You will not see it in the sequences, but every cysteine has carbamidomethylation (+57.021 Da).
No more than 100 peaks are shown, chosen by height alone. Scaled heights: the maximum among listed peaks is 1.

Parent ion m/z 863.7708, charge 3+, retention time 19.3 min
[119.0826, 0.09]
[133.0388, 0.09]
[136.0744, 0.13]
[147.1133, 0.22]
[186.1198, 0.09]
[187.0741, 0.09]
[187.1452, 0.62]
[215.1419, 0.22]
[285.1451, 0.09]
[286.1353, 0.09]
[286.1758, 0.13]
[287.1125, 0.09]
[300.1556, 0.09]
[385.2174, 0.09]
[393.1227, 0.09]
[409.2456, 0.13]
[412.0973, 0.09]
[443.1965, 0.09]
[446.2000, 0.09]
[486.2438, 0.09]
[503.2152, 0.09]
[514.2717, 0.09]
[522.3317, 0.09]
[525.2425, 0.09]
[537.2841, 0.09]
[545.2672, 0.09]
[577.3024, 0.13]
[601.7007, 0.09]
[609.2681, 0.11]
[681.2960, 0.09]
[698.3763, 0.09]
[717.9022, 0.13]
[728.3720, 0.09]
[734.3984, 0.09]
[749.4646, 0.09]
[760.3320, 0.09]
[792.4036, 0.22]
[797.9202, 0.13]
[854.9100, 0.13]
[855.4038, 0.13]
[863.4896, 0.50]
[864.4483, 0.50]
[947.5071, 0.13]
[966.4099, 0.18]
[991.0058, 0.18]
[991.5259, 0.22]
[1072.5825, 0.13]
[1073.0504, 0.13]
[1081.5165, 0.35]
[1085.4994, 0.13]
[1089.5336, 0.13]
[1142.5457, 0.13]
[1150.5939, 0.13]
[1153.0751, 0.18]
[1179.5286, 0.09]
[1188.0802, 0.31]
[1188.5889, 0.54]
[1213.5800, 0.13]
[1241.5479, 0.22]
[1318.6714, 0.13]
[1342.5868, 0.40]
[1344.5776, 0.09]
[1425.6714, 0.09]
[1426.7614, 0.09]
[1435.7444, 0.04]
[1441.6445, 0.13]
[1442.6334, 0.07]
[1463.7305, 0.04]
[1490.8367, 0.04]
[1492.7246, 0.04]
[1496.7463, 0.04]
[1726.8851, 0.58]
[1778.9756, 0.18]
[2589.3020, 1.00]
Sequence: TLACYSDAIVLRHPEESSASIAAK
How sure: 0.90
Next best: n/a
Mods: only the fixed ones; Formula: C111H181N31O38S; Calculated mass: 2588.2905 Da; Bonds covered: 11 of 23; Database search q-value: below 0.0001; Order taken from the database: T1-L2, A8-I9, V10-H13, P14-E15, S17-A23
What each peak is: 147.1133 [y1 +K]; 734.3984 [y8]; 1089.5336 [y11 +PEE]; 545.2672 [y11^2]; 797.9202 [y15^2]; 1778.9756 [y17 +AI]; 947.5071 [y18^2 +D]; 991.0058 [y19^2 +S]; 1188.0802 [y22^2 +ACY]; 215.1419 [b2 +TL]; 286.1758 [b3 +A]; 446.2000 [b4 +C]; 609.2681 [b5 +Y]; 1726.8851 [b15]; 854.9100 [b15-H2O^2]; 1085.4994 [b20-H2O^2]; 1142.5457 [b21-NH3^2]; 1213.5800 [b23-NH3^2]; 187.1452 [a2]; 2589.3020 [precursor]; 300.1556 [internal DAI]; 136.0744 [Y immonium]; 855.4038 [b15-H2O^2 13C]; 1188.5889 [y22^2 13C]

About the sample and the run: Sample conditions: organism: Schwanniomyces etchellsii; strain: CECT 11406; material: yeast cells. The protease used was trypsin. Instrument: TripleTOF 6600+.